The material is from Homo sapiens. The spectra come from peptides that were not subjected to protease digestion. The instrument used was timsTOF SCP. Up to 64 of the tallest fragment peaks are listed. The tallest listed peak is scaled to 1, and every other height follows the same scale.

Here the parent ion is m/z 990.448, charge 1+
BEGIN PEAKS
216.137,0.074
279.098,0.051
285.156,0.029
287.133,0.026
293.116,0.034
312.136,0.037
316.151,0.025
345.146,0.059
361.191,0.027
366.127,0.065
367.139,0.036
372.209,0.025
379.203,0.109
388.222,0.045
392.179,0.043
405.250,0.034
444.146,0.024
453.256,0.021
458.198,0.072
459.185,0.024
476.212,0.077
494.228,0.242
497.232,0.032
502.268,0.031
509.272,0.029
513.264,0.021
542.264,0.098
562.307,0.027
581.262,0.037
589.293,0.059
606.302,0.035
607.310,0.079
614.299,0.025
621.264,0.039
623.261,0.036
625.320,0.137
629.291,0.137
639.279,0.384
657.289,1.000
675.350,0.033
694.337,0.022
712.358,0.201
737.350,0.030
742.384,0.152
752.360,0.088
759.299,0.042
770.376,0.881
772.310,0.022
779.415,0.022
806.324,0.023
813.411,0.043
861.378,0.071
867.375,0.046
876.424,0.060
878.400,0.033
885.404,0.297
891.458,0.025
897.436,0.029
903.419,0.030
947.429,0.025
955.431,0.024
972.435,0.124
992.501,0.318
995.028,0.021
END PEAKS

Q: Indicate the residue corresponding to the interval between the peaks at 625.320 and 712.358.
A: Gap 87.038: serine (S), residue mass 87.032.

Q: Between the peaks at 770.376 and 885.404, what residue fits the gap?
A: Gap of 115.028 observed, consistent with residue mass 115.027 for aspartate (D).

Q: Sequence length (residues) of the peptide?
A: Number of residues: 8.

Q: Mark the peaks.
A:
  497.232 y4
  625.320 y5
  712.358 y6
  279.098 b2
  366.127 b3
  494.228 b4
  657.289 b5
  770.376 b6
  885.404 b7
  316.151 y3-H2O
  607.310 y5-H2O
  694.337 y6-H2O
  476.212 b4-H2O
  639.279 b5-H2O
  752.360 b6-H2O
  867.375 b7-H2O
  629.291 a5
  742.384 a6
  972.435 parent-H2O
  216.137 int SK
  361.191 int YSK-H2O
  379.203 int YSK
  392.179 int YLD
  405.250 int KYL
  542.264 int YSKY

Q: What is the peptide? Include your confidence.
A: DYSKYLDS - 99%